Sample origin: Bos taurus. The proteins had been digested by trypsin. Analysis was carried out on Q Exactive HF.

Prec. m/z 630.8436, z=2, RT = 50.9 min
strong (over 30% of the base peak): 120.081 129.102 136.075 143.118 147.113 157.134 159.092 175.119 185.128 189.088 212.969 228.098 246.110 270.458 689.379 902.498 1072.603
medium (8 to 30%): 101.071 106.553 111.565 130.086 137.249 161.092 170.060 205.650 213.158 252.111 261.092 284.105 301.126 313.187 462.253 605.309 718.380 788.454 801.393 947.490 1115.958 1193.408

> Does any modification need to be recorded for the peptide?
Nope.

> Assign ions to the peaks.
129.102 is y1-H2O+ | 130.086 is y1-NH3+ | 147.113 is y1+ | 161.092 is a2+ | 189.088 is b2+ | 228.098 is b3-H2O+ | 246.110 is b3+ | 462.253 is y4+ | 689.379 is y6+ | 788.454 is y7+ | 902.498 is y8+ | 1072.603 is y10+

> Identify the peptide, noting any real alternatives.
STGINVNISDLK - confident

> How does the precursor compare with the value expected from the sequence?
Against the calculated m/z of 630.8433, the error is +0.4 ppm.

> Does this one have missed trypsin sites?
Missed cleavages: none.